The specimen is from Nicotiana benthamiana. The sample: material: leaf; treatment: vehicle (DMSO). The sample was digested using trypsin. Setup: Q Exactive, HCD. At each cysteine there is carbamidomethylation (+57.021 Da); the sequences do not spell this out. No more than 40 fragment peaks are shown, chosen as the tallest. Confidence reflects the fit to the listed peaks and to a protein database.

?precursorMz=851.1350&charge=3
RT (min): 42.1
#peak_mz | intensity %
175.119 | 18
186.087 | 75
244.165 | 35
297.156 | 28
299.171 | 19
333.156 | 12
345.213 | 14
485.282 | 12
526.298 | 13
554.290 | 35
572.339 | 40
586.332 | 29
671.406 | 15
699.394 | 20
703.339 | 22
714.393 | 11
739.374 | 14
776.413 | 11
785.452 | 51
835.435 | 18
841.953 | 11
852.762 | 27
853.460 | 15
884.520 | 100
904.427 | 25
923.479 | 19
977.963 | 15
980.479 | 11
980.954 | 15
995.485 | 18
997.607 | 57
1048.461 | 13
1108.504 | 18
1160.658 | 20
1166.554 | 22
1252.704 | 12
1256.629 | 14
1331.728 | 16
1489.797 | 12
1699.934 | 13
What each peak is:
* 244.165 = y2 +PK
* 345.213 = y3 +T
* 572.339 = y6 +GLG
* 671.406 = y7 +V
* 785.452 = y8 +N
* 884.520 = y9 +V
* 997.607 = y10 +I
* 1160.658 = y11 +Y
* 1331.728 = y13 +GN
* 1489.797 = y15 +GT
* 1699.934 = y17 +PL
* 186.087 = b2 +AN
* 299.171 = b3 +L
* 739.374 = b8
* 841.953 = y17-NH3++
* 835.435 = b9-NH3
* 297.156 = internal-PAQ
* 554.290 = internal-PAQSGL
Best candidate: ANLPAQSGLPLGTGNYIVNVGLGTPK
Est. probability: 99%
Elemental formula: C114H187N31O35
Precursor mass error: +1.0 ppm
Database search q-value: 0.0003
Observed mass: 2550.383 Da